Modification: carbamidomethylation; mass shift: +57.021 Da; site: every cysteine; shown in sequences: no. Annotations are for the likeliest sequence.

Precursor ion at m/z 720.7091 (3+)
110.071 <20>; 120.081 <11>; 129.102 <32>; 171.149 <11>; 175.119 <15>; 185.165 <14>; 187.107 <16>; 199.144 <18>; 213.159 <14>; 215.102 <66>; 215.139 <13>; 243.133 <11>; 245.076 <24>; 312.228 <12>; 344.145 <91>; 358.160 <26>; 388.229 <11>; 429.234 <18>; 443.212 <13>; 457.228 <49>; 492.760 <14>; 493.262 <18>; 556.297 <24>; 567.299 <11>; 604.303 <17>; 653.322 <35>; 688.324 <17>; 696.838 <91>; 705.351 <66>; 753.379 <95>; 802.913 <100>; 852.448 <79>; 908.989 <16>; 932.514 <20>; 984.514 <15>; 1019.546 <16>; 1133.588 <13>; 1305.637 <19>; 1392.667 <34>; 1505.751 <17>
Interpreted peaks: y1 +R (175.119); y3 +VN (388.229); y5 +SE (604.303); y6 +T (705.351); y8 +KV (932.514); y9 +S (1019.546); y10 +N (1133.588); y10^2+ (567.299); y12 +GD (1305.637); y12^2+ (653.322); y13 +S (1392.667); y13^2+ (696.838); y14 +L (1505.751); y14^2+ (753.379); y15^2+ +V (802.913); y16^2+ +V (852.448); y17^2+ +I (908.989); b2 +VD (215.102); b3 +E (344.145); b4 +I (457.228); b5 +V (556.297); y6-NH3 (688.324); a2 (187.107); a4 (429.234); int VV-CO (171.149); int IV-CO (185.165); int VV (199.144); int IV (213.159); int EI-CO (215.139); int EI (243.133); int DE (245.076); int IVV (312.228); int DEI (358.160)
Rank 1: VDEIVVLSGDNSKVTSEVNR (confidence 0.99)
PTMs: none | Formula: C90H154N26O35 | Precursor mass error: -0.7 ppm | Share of listed intensity explained: 90% | Bonds covered: 14 of 19 | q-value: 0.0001 | Organism: Homo sapiens

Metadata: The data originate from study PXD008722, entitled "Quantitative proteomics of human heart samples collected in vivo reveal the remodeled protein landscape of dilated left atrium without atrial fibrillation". Species: Homo sapiens. Sample details: material: right atrium biopsy; clinical group: mitral valve regurgitation; fraction: 3. The peptides result from digestion with trypsin. Spectra were acquired by HCD fragmentation; the instrument was Q Exactive.